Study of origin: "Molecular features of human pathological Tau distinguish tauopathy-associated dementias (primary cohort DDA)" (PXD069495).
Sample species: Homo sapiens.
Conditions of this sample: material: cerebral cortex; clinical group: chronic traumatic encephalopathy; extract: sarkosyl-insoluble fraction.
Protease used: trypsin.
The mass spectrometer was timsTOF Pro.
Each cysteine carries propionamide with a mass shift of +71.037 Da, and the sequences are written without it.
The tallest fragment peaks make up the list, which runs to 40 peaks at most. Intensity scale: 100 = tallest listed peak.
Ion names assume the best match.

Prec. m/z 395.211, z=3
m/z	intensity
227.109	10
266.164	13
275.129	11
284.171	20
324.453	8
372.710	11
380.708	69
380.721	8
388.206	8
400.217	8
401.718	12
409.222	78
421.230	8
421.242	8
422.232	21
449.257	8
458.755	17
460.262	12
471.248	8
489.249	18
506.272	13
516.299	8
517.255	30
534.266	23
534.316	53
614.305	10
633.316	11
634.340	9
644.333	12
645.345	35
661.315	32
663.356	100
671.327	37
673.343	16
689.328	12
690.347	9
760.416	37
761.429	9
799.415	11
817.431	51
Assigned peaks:
- y2, 284.171
- y3, 421.230
- y4, 534.316
- y5, 663.356
- y6, 760.416
- y6++, 380.708
- y7, 817.431
- y7++, 409.222
- y8++, 458.755
- y5-H2O, 645.345
- y7-H2O, 799.415
- y7-H2O++, 400.217
- int(LHH), 388.206
- int(ELHH), 517.255
- int(PELHH), 614.305
Leading candidate: [Glu->pyro-Glu]-EGVVGPELHHK
Confidence in the match: medium